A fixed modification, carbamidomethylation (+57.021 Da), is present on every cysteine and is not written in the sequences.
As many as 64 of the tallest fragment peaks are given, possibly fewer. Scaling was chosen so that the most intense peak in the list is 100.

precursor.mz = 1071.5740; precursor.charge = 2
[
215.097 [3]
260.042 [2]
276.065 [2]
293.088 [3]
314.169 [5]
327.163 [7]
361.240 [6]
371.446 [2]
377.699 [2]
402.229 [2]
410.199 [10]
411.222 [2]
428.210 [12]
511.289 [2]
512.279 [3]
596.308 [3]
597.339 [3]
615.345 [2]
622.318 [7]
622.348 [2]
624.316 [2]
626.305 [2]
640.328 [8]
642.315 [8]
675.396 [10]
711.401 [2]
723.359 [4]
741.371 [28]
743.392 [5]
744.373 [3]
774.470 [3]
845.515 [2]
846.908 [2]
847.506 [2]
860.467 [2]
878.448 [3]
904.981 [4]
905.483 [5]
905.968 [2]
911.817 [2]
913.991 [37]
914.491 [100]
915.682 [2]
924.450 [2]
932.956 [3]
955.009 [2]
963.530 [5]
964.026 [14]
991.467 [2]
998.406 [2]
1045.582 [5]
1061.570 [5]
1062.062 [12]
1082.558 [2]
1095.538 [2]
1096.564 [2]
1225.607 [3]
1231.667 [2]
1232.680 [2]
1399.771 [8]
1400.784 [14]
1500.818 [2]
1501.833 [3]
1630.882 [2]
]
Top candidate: AVELTQTPASVEAAVGGTVTIK
Certainty: probable
Calculated monoisotopic mass: 2141.1580 Da | Cleavages seen: 8 of 21 | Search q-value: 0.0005 | Residues whose order the peaks leave open: A1-Q6, P8-A9, S10-V11, E12-A13, G16-V19, T20-K22
Fragment ions: y3 = 361.24; y7 = 675.40; b7 = 743.39; y8 = 774.47; y9 = 845.52; y11 = 1045.58; y13 = 1231.67; y13 M+1 = 1232.68; y15 = 1399.77; y15 M+1 = 1400.78; y16 = 1500.82; y16 M+1 = 1501.83

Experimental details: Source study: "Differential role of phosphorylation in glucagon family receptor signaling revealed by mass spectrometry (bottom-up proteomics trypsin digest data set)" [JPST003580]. The material is from Homo sapiens. Sample details: strain: FreeStyle 293-F; material: cells; treatment: vehicle (DMSO); time: 10 min. Protease: trypsin.